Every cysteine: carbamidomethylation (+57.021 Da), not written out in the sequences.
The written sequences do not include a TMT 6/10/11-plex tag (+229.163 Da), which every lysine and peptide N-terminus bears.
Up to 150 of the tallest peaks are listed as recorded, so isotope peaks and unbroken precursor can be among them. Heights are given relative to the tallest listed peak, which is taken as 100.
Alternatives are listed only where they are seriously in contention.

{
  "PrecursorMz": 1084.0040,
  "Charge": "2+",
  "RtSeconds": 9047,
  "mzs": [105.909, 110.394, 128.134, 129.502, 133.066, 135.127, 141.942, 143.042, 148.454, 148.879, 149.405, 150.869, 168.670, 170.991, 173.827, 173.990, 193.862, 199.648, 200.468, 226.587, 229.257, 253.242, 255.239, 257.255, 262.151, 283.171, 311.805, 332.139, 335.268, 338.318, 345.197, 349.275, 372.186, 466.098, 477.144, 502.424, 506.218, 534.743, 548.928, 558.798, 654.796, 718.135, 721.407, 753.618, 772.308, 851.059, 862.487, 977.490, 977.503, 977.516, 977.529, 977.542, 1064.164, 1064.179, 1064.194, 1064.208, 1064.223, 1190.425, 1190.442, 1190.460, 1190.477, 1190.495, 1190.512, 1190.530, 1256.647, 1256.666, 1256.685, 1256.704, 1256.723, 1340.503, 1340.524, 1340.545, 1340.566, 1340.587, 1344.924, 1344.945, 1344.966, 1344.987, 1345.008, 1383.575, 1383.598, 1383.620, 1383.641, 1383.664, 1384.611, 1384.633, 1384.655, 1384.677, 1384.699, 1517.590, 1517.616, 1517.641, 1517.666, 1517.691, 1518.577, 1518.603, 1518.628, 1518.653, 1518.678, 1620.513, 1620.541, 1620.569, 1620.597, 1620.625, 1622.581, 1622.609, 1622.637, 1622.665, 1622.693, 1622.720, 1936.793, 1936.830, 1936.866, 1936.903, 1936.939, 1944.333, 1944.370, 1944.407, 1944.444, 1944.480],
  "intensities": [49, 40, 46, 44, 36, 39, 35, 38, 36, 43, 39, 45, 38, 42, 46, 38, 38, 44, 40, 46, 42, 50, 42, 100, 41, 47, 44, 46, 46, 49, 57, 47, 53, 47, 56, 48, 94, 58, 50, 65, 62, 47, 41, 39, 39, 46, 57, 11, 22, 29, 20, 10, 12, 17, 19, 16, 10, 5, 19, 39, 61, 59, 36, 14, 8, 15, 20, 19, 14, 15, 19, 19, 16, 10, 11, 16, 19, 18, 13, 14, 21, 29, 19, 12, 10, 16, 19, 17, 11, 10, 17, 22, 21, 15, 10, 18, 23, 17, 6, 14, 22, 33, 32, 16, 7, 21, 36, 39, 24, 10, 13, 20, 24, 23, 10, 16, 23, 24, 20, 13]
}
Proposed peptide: DISGEGGDDDDNYVLTPR
ID confidence: possible
Observed mass: 2165.993 Da
Peak annotations:
m/z 862.487: y7
m/z 977.503: y8
m/z 1622.693: y15
m/z 345.197: b1
m/z 1190.495: b10
m/z 1190.530: y10-NH3
m/z 128.134: reporter

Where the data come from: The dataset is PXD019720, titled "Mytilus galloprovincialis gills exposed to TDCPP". The specimen is from Mytilus galloprovincialis. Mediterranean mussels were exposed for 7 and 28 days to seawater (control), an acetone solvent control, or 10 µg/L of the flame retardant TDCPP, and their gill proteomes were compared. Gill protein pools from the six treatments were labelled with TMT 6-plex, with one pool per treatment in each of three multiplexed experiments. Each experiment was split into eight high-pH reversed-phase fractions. Protein digestion was performed with trypsin. Source instrument: LTQ Orbitrap Elite.